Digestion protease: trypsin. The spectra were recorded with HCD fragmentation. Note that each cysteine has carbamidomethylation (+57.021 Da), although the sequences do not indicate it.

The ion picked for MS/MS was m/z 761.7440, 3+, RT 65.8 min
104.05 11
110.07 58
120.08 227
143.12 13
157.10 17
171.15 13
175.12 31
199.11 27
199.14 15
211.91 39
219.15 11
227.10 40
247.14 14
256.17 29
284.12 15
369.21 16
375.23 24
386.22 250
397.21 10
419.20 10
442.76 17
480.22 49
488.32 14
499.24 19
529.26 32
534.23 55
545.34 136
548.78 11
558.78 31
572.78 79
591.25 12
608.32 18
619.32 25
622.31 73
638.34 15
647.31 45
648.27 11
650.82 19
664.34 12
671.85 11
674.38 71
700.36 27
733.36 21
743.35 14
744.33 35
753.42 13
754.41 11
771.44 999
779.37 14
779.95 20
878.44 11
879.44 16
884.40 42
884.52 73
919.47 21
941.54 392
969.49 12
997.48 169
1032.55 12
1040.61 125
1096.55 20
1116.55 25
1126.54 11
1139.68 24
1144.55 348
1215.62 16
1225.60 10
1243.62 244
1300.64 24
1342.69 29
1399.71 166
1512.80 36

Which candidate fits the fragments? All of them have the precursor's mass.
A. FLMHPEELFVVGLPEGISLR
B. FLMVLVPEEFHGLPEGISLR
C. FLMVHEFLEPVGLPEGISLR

Which one? A, FLMHPEELFVVGLPEGISLR.

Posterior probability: 0.99
Annotation:
* 104.05 = M immonium
* 110.07 = H immonium
* 120.08 = F immonium
* 157.10 = int. VG
* 171.15 = int. VV-CO
* 175.12 = y1
* 199.11 = int. PE-CO
* 199.14 = int. VV
* 219.15 = int. FV-CO
* 227.10 = int. PE
* 247.14 = int. FV
* 256.17 = int. VVG
* 284.12 = int. PEG
* 375.23 = y3
* 386.22 = y7 2+
* 397.21 = int. GLPE
* 442.76 = y8 2+
* 488.32 = y4
* 499.24 = b8 2+
* 529.26 = b4
* 545.34 = y5
* 572.78 = b9 2+
* 622.31 = b10 2+
* 671.85 = b11 2+
* 674.38 = y6
* 700.36 = b12 2+
* 753.42 = y7-H2O
* 754.41 = y7-NH3
* 771.44 = y7
* 884.40 = b7
* 884.52 = y8
* 941.54 = y9
* 969.49 = a8
* 997.48 = b8
* 1040.61 = y10
* 1116.55 = a9
* 1126.54 = b9-H2O
* 1139.68 = y11
* 1144.55 = b9
* 1215.62 = a10
* 1225.60 = b10-H2O
* 1243.62 = b10
* 1342.69 = b11
* 1399.71 = b12
* 1512.80 = b13